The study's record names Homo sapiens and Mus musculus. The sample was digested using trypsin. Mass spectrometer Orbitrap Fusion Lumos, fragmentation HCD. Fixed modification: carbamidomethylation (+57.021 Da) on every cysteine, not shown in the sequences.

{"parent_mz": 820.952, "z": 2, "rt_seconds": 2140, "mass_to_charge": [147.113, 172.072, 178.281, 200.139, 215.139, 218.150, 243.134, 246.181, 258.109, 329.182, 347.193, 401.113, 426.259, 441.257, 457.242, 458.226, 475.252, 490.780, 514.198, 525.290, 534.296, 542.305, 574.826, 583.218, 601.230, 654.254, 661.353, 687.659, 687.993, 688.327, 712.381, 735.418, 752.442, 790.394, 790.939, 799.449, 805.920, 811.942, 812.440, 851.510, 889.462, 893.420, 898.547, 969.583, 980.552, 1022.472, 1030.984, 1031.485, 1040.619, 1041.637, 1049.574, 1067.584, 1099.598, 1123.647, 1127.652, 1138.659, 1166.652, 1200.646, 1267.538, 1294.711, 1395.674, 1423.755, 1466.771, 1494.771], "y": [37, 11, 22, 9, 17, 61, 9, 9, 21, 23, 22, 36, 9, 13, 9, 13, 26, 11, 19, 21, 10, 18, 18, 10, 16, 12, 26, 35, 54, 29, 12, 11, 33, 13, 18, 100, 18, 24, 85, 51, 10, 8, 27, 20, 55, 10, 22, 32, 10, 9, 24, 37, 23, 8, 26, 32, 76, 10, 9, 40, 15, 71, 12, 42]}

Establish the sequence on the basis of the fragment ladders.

A precursor at m/z 820.952 with charge 2+ means a neutral mass of 1639.889 Da.

y-ion series, C-terminus onward, starting at 19.018 (water plus a proton):
y1 147.113: +128.095 = K
y2 218.150: +71.037 = A
y3 347.193: +129.043 = E
y4 475.252: +128.059 = Q
y6 661.353: +186.101 = a gap that could be S + V
y7 790.394: +129.041 = E
y8 889.462: +99.068 = V
y10 1099.598: +210.136 = a gap that could be L/I + P
y11 1200.646: +101.048 = T
Remaining mass between the last y ion and MH+: 440.25 = an unread stretch

The b-ion series, read from the N-terminus, with a start of 1.007 (one proton):
b? 172.072: +171.065 = a gap that could be G + N
b? 441.257: +269.185 = a gap that could be L/I + R
b? 542.305: +101.048 = T
b? 752.442: +210.137 = a gap that could be L/I + P
b? 851.510: +99.068 = V
b? 980.552: +129.042 = E
b? 1067.584: +87.032 = S
b? 1166.652: +99.068 = V
b? 1294.711: +128.059 = Q
b? 1423.755: +129.044 = E
From the last b ion to the whole peptide (MH+, less water): 199.13 = a gap that could be A + K

Reading, N- to C-terminus: <gap 171.065><gap 269.185>T<gap 210.137>VESVQEAK (unresolved stretches are given as masses).

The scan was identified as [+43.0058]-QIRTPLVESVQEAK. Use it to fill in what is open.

The gap of 171.065 is [+43.0058]-Q, calculated 171.064.
The gap of 269.185 is IR, calculated 269.185.
The gap of 210.137 is PL, calculated 210.137.
Calculated mass 1639.889 Da; observed 1639.889 Da.

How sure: 90%
Explained peaks: 812.440 = precursor-NH3²⁺; 1166.652 = b10; 1423.755 = b12; 218.150 = y2; 980.552 = b8; 851.510 = b7; 1294.711 = b11; 1067.584 = b9; 147.113 = y1; 752.442 = b6; 1138.659 = a10; 661.353 = y6; 475.252 = y4; 811.942 = precursor-H2O²⁺; 1049.574 = b9-H2O; 329.182 = y3-H2O; 1099.598 = y10; 347.193 = y3; 525.290 = b9-H2O²⁺; 258.109 = internal-QE; 574.826 = b10-H2O²⁺; 542.305 = b4; 458.226 = y4-NH3; 441.257 = b3; 790.394 = y7; 712.381 = b12²⁺; 735.418 = y13²⁺; 172.072 = b1; 490.780 = b8²⁺; 889.462 = y8; 534.296 = b9²⁺; 1200.646 = y11; 457.242 = y4-H2O; 426.259 = b7²⁺; 200.139 = y2-H2O